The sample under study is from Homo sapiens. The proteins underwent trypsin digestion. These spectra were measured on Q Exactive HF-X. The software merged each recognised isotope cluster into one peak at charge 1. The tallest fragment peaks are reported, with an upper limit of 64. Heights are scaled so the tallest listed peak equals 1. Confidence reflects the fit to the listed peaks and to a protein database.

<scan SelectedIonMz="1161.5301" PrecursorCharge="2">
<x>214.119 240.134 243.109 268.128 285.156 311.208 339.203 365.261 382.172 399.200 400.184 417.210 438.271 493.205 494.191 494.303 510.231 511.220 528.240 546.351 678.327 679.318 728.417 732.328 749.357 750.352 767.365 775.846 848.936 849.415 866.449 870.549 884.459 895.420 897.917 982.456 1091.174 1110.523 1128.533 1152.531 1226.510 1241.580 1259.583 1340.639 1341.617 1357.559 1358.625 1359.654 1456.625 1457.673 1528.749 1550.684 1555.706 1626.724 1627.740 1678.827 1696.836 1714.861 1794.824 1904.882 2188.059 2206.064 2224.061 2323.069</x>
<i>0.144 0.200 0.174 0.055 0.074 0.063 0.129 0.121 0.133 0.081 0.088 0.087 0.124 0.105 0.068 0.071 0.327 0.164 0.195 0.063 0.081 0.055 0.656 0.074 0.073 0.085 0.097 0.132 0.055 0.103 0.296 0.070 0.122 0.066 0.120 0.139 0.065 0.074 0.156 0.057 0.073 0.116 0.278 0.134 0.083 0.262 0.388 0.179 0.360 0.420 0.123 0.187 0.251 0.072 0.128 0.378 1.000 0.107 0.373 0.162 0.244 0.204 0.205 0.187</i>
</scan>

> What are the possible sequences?
EGVNQPAAVVMEDSS(+79.97)PHEALR(+6.02), 0.95

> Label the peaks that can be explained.
214.119 VN internal; 240.134 PAA internal; 243.109 NQ internal; 268.128 b3-H2O+; 339.203 PAAV internal; 365.261 y3+; 382.172 b4-H2O+; 399.200 GVNQ internal; 400.184 b4+; 438.271 PAAVV internal; 494.303 y4+; 510.231 b5-H2O+; 511.220 b5-NH3+; 528.240 b5+; 678.327 b7-H2O+; 679.318 b7-NH3+; 728.417 y6+; 749.357 b8-H2O+; 750.352 b8-NH3+; 767.365 b8+; 848.936 y16-H3PO4++; 849.415 b9-NH3+; 866.449 b9+; 884.459 y8-H3PO4+; 895.420 y7+; 897.917 y16++; 982.456 y8+; 1128.533 y10-H3PO4+; 1152.531 parent-H2O++; 1226.510 y10+; 1259.583 y11-H3PO4+; 1340.639 b13+; 1357.559 y11+; 1358.625 y12-H3PO4+; 1456.625 y12+; 1528.749 y14-H3PO4+; 1555.706 y13+; 1626.724 y14+; 1627.740 y14+ isotope; 1696.836 y16-H3PO4+; 1794.824 y16+; 1904.882 y17-H2O+

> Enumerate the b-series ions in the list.
b4, b5, b8, b9 and b13.

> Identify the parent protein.
Leucine zipper protein 1 (LUZP1, Q86V48), residues 625 to 645.

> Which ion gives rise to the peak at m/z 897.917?
The peak at m/z 897.917 is y16++: the last 16 residues (PAAVVMEDSSPHEALR), charge 2+.

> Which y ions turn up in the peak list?
y3, y4, y6, y7, y8, y10, y11, y12, y13, y14 and y16.